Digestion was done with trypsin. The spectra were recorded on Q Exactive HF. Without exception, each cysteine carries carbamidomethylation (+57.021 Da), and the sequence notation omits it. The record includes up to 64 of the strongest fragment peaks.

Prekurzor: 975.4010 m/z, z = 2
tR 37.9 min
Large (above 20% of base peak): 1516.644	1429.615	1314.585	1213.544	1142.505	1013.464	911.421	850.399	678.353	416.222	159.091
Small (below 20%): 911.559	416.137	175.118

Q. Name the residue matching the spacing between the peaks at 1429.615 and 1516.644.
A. Taking the difference yields 87.029, in agreement with serine (S), residue mass 87.032.

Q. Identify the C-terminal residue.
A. R, arginine.

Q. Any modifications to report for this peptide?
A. Modifications to report: none.

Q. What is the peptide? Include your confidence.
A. WSCSDTAEYGDYVSGPR
Confidence: high, 99%

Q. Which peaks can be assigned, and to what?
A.
y1	175.118
y4	416.222
y6	678.353
y8	850.399
y9	1013.464
y10	1142.505
y11	1213.544
y12	1314.585
y13	1429.615
y14	1516.644
b3-H2O	416.137
imm W	159.091

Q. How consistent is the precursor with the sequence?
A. The calculated m/z equals 975.4022; accordingly, the error equals -1.2 ppm.

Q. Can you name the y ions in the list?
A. y1, y4, y6, y8, y9, y10, y11, y12, y13 and y14.

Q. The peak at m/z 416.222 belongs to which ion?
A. m/z: 416.222 | Ion: y4 | Description: the last 4 residues (SGPR), charge 1+